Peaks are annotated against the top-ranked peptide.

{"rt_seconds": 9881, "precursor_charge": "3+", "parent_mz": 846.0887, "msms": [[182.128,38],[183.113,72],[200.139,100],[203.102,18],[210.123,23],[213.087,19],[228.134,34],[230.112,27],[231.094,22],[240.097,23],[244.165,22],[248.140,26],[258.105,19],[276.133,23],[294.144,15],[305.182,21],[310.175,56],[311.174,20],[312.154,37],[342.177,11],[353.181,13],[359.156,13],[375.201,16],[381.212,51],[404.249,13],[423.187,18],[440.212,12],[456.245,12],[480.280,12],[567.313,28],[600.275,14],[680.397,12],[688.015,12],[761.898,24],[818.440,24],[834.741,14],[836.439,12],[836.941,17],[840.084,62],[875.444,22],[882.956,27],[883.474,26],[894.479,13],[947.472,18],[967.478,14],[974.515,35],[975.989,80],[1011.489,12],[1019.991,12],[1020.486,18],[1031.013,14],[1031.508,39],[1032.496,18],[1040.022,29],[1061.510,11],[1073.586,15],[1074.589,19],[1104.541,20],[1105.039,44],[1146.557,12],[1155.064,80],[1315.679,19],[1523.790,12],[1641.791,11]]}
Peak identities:
200.139,a2
210.123,b2-H2O
228.134,b2
310.175,y2
311.174,b3-H2O
312.154,b3-NH3
359.156,int TEQ
381.212,y3
440.212,b4-H2O
480.280,y4
567.313,y5
680.397,y6
761.898,y13++
818.440,y14++
840.084,precursor-H2O+++
882.956,y15++
947.472,y16++
967.478,y17-NH3++
975.989,y17++
1019.991,b18-H2O++
1020.486,b18-NH3++
1031.013,y18-H2O++
1031.508,y18-NH3++
1040.022,y18++
1104.541,y19++
1105.039,b20-H2O++
1146.557,y20-NH3++
1155.064,y20++
Hits: {"QVTEQGEELSNEERNLLSVAYK": "high"}
PTMs: none | Elemental formula: C107H174N30O41 | Precursor mass error: -0.4 ppm | Matched intensity: 56% | Cleavages seen: 13 of 21 | Source protein: Tyrosine 3-monooxygenase/tryptophan 5-monooxygenase activation protein, theta polypeptide a (ywhaqa, Q7ZUM0) | Location: 28-49 | Neutral mass: 2535.244 Da | Residues the ladder does not order: Q1-V2, S10-L16, Y21-K22
Apparently also in the isolation window: QFVNQVVDQLDVSAK (2+, m/z 845.44): b2 276.133, y3 305.182, b3 375.201, y4 404.249, y8 875.444, y9 974.515, y10 1073.586, y12 1315.679

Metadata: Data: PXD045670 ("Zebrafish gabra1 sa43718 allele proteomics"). Source organism: Danio rerio. Experimental condition: material: whole brain homogenate. Peptides were produced with trypsin as the protease. Run on Q Exactive.